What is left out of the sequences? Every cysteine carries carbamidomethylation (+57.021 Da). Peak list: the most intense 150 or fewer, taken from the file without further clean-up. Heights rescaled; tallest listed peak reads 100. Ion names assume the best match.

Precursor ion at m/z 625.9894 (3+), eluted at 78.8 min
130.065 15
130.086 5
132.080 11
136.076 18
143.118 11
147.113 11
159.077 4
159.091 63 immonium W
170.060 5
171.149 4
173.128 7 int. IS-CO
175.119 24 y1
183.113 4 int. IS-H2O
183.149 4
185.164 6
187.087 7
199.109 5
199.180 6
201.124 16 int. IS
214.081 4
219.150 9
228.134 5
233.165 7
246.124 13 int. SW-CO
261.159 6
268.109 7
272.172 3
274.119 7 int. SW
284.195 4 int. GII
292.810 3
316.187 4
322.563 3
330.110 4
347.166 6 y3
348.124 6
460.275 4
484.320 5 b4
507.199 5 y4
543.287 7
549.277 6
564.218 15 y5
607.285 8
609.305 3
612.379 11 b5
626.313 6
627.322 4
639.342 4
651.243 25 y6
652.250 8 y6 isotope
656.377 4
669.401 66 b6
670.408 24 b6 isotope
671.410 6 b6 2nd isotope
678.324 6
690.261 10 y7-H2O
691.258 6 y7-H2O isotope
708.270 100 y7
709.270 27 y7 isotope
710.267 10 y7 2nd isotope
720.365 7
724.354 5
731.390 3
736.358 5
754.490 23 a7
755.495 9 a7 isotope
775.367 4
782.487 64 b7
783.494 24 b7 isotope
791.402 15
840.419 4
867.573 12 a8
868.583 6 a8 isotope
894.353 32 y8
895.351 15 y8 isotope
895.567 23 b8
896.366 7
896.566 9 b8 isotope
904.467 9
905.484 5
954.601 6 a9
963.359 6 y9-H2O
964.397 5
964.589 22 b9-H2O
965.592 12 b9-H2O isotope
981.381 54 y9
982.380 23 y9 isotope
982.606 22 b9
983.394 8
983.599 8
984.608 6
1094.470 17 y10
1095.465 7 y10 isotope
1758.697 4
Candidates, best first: {"RLTLQGIISWGSGCGDR": "firm"}
Modifications: only the fixed ones
Molecular formula: C79H130N26O25S
Theoretical neutral mass: 1874.9421 Da
Mass error: +2.3 ppm
Explained intensity: 73%
Bond coverage: 12 of 16
From protein: Coagulation factor XII (F12, P00748)
Location: 577-593
Order not fixed by the main ion series: R1-L4, G15-D16

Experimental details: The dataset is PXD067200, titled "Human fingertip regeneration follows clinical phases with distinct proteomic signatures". The sample was obtained from Homo sapiens. The sample: material: wound fluid; clinical group: fingertip amputation wound; treatment: silicone finger cap. For digestion, trypsin was used. Instrument of acquisition: Q Exactive HF.